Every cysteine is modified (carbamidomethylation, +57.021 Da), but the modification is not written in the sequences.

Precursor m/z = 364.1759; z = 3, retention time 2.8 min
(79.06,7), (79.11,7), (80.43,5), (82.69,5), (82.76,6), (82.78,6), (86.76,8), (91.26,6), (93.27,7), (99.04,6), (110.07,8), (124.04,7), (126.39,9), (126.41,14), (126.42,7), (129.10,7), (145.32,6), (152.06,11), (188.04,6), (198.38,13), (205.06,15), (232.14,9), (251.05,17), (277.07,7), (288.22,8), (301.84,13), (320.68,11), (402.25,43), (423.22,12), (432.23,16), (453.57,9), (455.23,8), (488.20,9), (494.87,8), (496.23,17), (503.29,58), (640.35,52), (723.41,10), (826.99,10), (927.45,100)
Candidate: VGM(+15.99)M(+15.99)HTGLGR (99%)
Modified residues: oxidation on M3 and oxidation on M4
Formula: C43H75N15O14S2
Calculated mass: 1089.5059 Da
Explained intensity: 52%
Bond coverage: 5 of 9
Taxon: Sordaria macrospora
Measured neutral mass: 1089.506 Da
Order taken from the database: G2-M4, G7-L8, G9-R10
Peaks accounted for: 927.45 (y9-CH4SO), 503.29 (y5), 640.35 (y6), 402.25 (y4), 496.23 (y9(2+)), 320.68 (y6(2+)), 232.14 (y2), 110.07 (imm H), 129.10 (a2)

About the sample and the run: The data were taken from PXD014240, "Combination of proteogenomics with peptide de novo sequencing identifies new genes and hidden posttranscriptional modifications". Sample origin: Sordaria macrospora. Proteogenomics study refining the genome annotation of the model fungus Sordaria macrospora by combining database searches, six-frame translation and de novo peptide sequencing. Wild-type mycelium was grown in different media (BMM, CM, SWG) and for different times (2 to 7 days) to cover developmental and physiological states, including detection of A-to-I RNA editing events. Recorded for this sample: strain: R19027 (wild type); genotype: wild type; genome: PRJNA391581; material: mycelium; time: 7 days; medium: BMM liquid medium; method: trypsin digestion, pH 8. The protease used was trypsin.